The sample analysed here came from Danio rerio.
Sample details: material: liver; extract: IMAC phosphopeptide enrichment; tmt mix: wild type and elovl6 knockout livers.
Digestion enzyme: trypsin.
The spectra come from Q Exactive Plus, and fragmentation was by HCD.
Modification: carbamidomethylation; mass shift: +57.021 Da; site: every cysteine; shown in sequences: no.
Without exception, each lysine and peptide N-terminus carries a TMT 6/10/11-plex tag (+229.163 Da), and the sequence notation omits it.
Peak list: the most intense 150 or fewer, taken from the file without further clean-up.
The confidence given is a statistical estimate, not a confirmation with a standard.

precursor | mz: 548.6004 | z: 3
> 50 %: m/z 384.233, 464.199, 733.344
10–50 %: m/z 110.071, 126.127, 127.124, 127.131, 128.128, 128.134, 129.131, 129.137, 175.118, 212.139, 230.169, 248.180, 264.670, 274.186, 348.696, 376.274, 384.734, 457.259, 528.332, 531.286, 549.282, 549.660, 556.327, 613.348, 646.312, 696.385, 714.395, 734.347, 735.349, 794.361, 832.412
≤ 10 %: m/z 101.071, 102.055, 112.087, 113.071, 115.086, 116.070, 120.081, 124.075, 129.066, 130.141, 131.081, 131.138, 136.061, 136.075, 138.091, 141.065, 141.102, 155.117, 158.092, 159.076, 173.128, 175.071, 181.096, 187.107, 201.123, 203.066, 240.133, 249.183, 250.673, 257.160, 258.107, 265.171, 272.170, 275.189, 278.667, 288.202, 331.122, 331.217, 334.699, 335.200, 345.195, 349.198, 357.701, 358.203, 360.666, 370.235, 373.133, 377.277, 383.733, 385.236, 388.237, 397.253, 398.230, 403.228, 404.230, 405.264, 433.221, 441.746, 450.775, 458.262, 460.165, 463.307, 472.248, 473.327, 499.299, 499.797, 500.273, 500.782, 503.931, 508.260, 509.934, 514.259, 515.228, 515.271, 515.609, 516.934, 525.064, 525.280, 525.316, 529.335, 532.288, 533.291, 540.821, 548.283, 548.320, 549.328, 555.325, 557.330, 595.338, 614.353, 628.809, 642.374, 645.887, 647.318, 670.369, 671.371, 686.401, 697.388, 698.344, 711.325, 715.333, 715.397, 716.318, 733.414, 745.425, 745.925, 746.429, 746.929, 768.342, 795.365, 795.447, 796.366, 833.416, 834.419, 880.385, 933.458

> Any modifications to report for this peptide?
Yes, it carries phosphorylation on S3.

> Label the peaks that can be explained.
175.118 -> y1 +R | 274.186 -> y2 +V | 403.228 -> y3 +E | 531.286 -> y4 +Q | 646.312 -> y5 +D | 733.344 -> y6 +S | 832.412 -> y7 +V | 933.458 -> y8 +T | 331.217 -> b1 +T | 388.237 -> b2 +G | 711.325 -> b5 +S(ph)VG | 158.092 -> y1-17 | 257.160 -> y2-17 | 514.259 -> y4-17 | 715.333 -> y6-18 | 716.318 -> y6-17 | 457.259 -> b3-98 | 556.327 -> b4-98 | 613.348 -> b5-98 | 714.395 -> b6-98 | 794.361 -> b6-18 | 131.081 -> internal GT-28 | 141.065 -> internal GT-18 | 159.076 -> internal GT | 173.128 -> internal TV-28 | 175.071 -> internal SD-28 | 187.107 -> internal VS | 201.123 -> internal TV | 203.066 -> internal SD | 258.107 -> internal QE | 331.122 -> internal SDQ | 373.133 -> internal DQE | 460.165 -> internal SDQE | 101.071 -> immonium Q | 102.055 -> immonium E | 112.087 -> immonium R-17 | 230.169 -> tag ion | 126.127 -> reporter ion | 127.124 -> reporter ion | 127.131 -> reporter ion | 128.128 -> reporter ion | 128.134 -> reporter ion | 129.131 -> reporter ion | 129.137 -> reporter ion | 130.141 -> reporter ion | 131.138 -> reporter ion | 275.189 -> y2+i | 404.230 -> y3+i | 458.262 -> b3-98+i | 532.288 -> y4+i | 533.291 -> y4+2i | 557.330 -> b4-98+i | 614.353 -> b5-98+i | 647.318 -> y5+i | 715.397 -> b6-98+i | 734.347 -> y6+i | 735.349 -> y6+2i | 795.365 -> b6-18+i | 796.366 -> b6-18+2i | 833.416 -> y7+i | 834.419 -> y7+2i

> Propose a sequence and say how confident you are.
TGS(ph)VGTVSDQEVR
Confidence: 99%

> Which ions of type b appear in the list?
b1, b2 and b5.

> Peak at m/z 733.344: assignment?
m/z 733.344, ion y6, the last 6 residues (SDQEVR), charge 1+.

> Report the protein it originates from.
Ras-associated and pleckstrin homology domains-containing protein 1b isoform 1 (raph1b, A0A8M3AQ39), residues 208 to 220.